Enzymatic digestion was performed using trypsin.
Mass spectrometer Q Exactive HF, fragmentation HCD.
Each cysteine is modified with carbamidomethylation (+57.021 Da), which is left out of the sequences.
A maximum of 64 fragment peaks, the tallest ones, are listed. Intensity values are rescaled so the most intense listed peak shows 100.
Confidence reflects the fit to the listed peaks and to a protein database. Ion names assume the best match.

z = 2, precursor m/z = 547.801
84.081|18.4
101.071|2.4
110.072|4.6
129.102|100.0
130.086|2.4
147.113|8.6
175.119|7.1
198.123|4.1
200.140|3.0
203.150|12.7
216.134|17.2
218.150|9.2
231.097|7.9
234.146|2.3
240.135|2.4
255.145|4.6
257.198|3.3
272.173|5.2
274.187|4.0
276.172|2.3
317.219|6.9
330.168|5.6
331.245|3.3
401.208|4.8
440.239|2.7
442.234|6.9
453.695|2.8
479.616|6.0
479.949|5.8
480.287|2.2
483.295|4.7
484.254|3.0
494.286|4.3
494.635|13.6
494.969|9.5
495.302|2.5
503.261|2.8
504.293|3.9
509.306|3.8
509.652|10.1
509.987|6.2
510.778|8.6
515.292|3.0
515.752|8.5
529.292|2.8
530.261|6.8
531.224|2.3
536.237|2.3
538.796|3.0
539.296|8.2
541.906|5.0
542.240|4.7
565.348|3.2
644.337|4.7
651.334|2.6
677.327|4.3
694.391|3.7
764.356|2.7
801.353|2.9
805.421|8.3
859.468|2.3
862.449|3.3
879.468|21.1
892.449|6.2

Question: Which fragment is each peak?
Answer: 84.081 is imm K-NH3, 110.072 is imm H, 175.119 is y1, 198.123 is b2-H2O, 216.134 is b2, 255.145 is y2-NH3, 272.173 is y2, 440.239 is y7++, 504.293 is y8++, 530.261 is y4, 538.796 is prec-H2O++, 539.296 is prec-NH3++, 565.348 is b5, 694.391 is b6, 805.421 is b7-H2O, 862.449 is y7-NH3, 879.468 is y7

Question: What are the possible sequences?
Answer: SKLVHEEPR 0.98